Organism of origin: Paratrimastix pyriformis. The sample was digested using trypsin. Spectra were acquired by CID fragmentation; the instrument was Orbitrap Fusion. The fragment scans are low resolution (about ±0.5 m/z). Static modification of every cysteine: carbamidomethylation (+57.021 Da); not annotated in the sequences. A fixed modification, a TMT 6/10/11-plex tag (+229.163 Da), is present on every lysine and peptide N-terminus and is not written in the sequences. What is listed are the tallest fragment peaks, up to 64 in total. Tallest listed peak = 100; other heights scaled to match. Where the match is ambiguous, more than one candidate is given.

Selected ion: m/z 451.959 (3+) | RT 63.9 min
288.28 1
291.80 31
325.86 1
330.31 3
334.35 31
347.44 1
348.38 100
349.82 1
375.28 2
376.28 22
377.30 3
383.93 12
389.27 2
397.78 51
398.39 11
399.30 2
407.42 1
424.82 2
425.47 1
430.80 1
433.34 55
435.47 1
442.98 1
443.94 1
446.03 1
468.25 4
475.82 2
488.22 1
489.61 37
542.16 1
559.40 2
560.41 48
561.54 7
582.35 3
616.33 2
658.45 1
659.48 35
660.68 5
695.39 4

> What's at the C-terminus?
K, lysine.

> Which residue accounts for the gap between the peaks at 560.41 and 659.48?
Gap of 99.07 observed, consistent with residue mass 99.07 for valine (V).

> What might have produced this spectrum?
1. THNIVALK (prob. 99%)

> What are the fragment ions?
291.80 b3 2+; 330.31 y4 2+; 348.38 b4 2+; 376.28 y1; 377.30 y1 iso1; 397.78 b5 2+; 433.34 b6 2+; 468.25 b2; 489.61 b7 2+ or y2; 560.41 y3; 561.54 y3 iso1; 582.35 b3; 659.48 y4; 660.68 y4 iso1; 695.39 b4

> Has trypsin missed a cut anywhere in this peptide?
Missed cleavages: none.

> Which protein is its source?
cyclin-dependent kinase (PAPYR_4366, A0ABQ8UK80), residues 37 to 44.